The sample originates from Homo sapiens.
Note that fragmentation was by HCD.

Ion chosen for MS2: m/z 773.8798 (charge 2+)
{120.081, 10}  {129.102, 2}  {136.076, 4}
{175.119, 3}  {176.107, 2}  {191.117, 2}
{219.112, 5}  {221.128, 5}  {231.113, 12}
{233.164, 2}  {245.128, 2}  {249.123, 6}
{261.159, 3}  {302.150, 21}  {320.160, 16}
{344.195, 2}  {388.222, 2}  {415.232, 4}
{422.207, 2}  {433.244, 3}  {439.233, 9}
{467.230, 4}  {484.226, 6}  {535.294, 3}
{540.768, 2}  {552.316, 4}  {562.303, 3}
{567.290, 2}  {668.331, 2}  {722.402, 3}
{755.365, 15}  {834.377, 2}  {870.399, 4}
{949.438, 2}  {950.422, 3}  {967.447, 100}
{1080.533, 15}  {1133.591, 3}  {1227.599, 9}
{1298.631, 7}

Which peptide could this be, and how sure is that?
FTAFLPDSTGSFTR
Confidence: 0.99

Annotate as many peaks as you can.
967.45: y9
302.15: b3-H2O
320.16: b3
1080.53: y10
755.37: y7
231.11: b2-H2O
120.08: imm. F
1227.60: y11
439.23: a4
1298.63: y12
484.23: y9++
249.12: b2
219.11: internal AF
221.13: a2
467.23: b4
870.40: y8
433.24: internal TAFL
950.42: y9-NH3
261.16: internal FL
175.12: y1
562.30: b5-H2O
233.16: internal FL-CO
191.12: internal AF-CO
949.44: y9-H2O
668.33: y6
540.77: y10++
567.29: y5

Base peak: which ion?
The peak at m/z 967.447 is y9: the last 9 residues (PDSTGSFTR), charge 1+.

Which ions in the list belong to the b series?
b2, b3 and b4.